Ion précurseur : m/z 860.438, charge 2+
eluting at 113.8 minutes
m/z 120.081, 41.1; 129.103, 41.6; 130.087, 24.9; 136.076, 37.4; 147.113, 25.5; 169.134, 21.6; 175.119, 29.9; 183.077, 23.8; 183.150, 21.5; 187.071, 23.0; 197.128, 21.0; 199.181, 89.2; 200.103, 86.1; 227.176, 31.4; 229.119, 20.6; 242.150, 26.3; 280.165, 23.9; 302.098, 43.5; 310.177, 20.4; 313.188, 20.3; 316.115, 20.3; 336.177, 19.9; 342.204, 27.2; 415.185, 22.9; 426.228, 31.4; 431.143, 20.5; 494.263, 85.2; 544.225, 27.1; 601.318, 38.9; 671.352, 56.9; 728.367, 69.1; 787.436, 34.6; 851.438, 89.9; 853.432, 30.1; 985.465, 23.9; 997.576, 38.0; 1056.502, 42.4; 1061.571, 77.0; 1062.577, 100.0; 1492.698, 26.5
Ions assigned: 120.081 F immonium | 129.103 y1-18 | 130.087 y1-17 | 136.076 Y immonium | 147.113 y1 | 310.177 y2 | 851.438 p-18^2
Putative peptide: EPLQQVNFPDLEYK, probability 60%

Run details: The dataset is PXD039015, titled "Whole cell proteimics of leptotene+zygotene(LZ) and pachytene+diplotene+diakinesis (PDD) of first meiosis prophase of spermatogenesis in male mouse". The sample was taken from Mus musculus. The proteins had been digested by trypsin. Mass spectrometer: Q Exactive Plus. Fragmentation method: HCD.